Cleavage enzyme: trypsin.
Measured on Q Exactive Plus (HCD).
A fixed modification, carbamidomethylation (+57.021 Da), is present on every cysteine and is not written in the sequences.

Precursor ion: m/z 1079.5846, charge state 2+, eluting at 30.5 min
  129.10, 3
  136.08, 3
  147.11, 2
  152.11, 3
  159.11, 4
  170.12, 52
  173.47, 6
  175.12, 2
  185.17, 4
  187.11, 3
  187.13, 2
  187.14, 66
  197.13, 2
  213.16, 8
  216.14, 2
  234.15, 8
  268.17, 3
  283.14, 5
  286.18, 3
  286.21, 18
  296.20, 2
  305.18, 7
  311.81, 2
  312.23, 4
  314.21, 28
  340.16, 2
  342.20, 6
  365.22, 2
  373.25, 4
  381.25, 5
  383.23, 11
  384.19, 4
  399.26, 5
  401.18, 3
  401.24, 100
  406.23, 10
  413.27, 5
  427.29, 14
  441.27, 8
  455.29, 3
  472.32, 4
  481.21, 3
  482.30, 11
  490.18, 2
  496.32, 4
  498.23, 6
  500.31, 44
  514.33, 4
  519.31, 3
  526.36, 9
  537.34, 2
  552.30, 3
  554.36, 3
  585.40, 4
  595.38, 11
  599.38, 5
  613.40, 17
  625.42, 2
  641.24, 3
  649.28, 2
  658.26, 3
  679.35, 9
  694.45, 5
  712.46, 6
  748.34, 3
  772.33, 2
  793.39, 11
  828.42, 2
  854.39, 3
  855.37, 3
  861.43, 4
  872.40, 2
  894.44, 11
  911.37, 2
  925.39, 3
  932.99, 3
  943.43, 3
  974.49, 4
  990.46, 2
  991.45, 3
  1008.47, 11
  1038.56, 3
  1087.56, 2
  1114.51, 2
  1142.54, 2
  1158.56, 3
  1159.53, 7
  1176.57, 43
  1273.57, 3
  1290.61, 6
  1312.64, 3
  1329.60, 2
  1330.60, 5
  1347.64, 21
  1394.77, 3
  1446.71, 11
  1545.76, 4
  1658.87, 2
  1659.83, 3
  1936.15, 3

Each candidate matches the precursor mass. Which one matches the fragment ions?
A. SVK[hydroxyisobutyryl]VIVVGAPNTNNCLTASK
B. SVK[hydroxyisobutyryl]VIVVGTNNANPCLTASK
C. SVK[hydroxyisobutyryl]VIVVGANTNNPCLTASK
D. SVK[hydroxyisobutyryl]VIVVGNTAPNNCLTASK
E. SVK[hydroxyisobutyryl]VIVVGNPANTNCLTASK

E fits best. b and y ion matches: 18 for A, 16 for B, 16 for C, 18 for D and 20 for E.

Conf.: 0.90
Fragment assignments:
129.10  y1-H2O
147.11  y1
159.11  a2
185.17  internal VI-CO
187.11  b2
213.16  internal VI
216.14  y2-H2O
234.15  y2
268.17  internal LTA-H2O
283.14  internal NPA
286.18  internal LTA
286.21  internal VK[hydroxyisobutyryl]-CO
305.18  y3
312.23  internal VIV
314.21  internal VK[hydroxyisobutyryl]
340.16  internal GNPA
373.25  a3
383.23  b3-H2O
384.19  internal PANT
401.18  internal ANTN
401.24  b3
406.23  y4
413.27  internal VK[hydroxyisobutyryl]V
427.29  internal K[hydroxyisobutyryl]VI
472.32  a4
482.30  b4-H2O
490.18  internal NTNC
498.23  internal PANTN
500.31  b4
519.31  y5
526.36  internal VK[hydroxyisobutyryl]VI
585.40  a5
595.38  b5-H2O
613.40  b5
658.26  internal PANTNC
679.35  y6
694.45  b6-H2O
712.46  b6
793.39  y7
894.44  y8
990.46  y9-H2O
991.45  y9-NH3
1008.47  y9
1158.56  y11-H2O
1159.53  y11-NH3
1176.57  y11
1290.61  y12
1330.60  y13-NH3
1347.64  y13
1446.71  y14
1545.76  y15
1658.87  y16